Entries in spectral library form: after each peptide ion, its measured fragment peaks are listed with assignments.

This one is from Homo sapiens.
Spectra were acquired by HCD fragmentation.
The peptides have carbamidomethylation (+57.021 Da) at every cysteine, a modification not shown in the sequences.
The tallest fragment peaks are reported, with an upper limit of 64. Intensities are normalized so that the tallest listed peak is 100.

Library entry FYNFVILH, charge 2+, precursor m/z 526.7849
101.07 = 8
102.06 = 10
109.07 = 3
110.07 = 27 <immonium H>
115.05 = 4
116.07 = 3
119.05 = 4
120.08 = 100 <immonium F>
123.12 = 5
129.10 = 10
130.07 = 15
136.08 = 65 <immonium Y>
137.12 = 9
141.10 = 4
143.12 = 3
147.11 = 3
151.14 = 3
153.09 = 3
156.08 = 24 <y1>
159.09 = 10
159.11 = 4
165.09 = 3
170.06 = 3
173.06 = 3
173.13 = 4
175.12 = 3
185.13 = 4
185.16 = 4
197.13 = 3
199.07 = 3
199.18 = 3 <internal IL-CO>
201.12 = 12
227.10 = 3
227.18 = 4 <internal IL>
229.12 = 4
234.12 = 4
249.12 = 3
251.15 = 4 <y2-H2O>
269.16 = 10 <y2>
278.11 = 3 <internal YN>
283.14 = 37 <a2>
311.14 = 5 <b2>
361.19 = 9 <internal NFV>
382.25 = 8 <y3>
474.27 = 4 <internal NFVI>
476.32 = 3
481.31 = 4 <y4>
551.28 = 3
553.78 = 4
563.33 = 4
581.30 = 9
596.29 = 3
597.34 = 3
628.37 = 4
656.35 = 11
694.38 = 4
704.93 = 5
709.78 = 3
726.39 = 11
742.42 = 12 <y6>
754.46 = 5
825.47 = 3
894.50 = 4
905.48 = 3 <y7>
Estimated confidence: secure, 99%

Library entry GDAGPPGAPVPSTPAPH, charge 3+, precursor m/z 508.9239
110.07 = 6 <immonium H>
115.09 = 4
120.08 = 20
127.09 = 4 <internal GP-CO>
129.10 = 10
155.08 = 6 <internal GP>
156.08 = 28 <y1>
157.10 = 4 <internal PS-CO>
166.12 = 4
169.13 = 17 <internal PV-CO>
173.06 = 5 <b2>
173.76 = 4
175.12 = 9
185.09 = 9 <internal PS>
187.11 = 6
197.13 = 6 <internal PV>
199.18 = 6
201.13 = 4
207.03 = 6
211.11 = 9 <y4++>
226.12 = 8 <internal AGP>
228.34 = 4
235.12 = 30 <y2-H2O>
252.14 = 6 <internal GPP>
252.63 = 16 <y5-H2O++>
253.13 = 100 <y2>
254.13 = 4
262.99 = 7
267.15 = 5
268.13 = 10 <internal PST-H2O>
270.11 = 6
286.14 = 5 <internal PST>
313.03 = 8
323.17 = 22 <internal AGPP>
324.17 = 5 <y3>
330.95 = 9
335.67 = 12
346.93 = 23
353.68 = 31 <y7++>
364.94 = 6
403.99 = 4
407.41 = 20
421.22 = 51 <y4>
422.23 = 7
430.94 = 5
448.95 = 22
454.23 = 6 <internal PSTPA>
458.59 = 4
481.82 = 22
491.30 = 5
495.22 = 9 <b6>
519.30 = 21 <internal PPGAPV>
520.31 = 6
522.27 = 7 <y5>
605.27 = 18 <b8-H2O>
609.30 = 21 <y6>
621.30 = 6
622.30 = 6
623.28 = 45 <b8>
706.35 = 50 <y7>
720.36 = 10
788.42 = 7
815.52 = 6
819.41 = 10 <b10>
Estimated confidence: secure, 99%